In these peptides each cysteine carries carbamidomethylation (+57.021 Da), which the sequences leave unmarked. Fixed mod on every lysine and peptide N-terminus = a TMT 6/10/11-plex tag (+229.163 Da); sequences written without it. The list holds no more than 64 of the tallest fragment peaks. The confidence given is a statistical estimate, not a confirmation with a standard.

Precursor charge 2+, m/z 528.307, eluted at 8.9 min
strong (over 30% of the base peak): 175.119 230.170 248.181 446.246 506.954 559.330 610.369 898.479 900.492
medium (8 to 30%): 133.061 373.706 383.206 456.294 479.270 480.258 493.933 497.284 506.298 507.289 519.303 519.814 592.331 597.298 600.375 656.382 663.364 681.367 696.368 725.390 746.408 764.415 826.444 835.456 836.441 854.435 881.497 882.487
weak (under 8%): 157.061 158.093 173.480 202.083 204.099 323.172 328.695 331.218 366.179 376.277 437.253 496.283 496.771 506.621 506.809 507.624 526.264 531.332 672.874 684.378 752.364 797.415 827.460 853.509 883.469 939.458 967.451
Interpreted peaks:
m/z 175.119: y1
m/z 497.284: y4
m/z 610.369: y5
m/z 725.390: y6
m/z 331.218: b1
m/z 446.246: b2
m/z 559.330: b3
m/z 656.382: b4
m/z 881.497: b6
m/z 158.093: y1-NH3
m/z 383.206: y3-NH3
m/z 479.270: y4-H2O
m/z 480.258: y4-NH3
m/z 531.332: a3
m/z 519.303: prec-H2O++
m/z 323.172: internal PPQ
m/z 230.170: tag ion
Rank 1: TDLPPQR [very high, 98%]
PTMs: only the fixed ones; Calculated monoisotopic mass: 1054.5974 Da; Residues the ladder does not order: P5-Q6

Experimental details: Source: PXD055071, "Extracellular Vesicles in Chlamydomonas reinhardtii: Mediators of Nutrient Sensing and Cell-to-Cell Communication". The analysed material came from Chlamydomonas reinhardtii. Sample details: material: extracellular vesicles from culture medium. Enzyme used for proteolysis: trypsin. Run on Orbitrap Fusion, fragmented with HCD.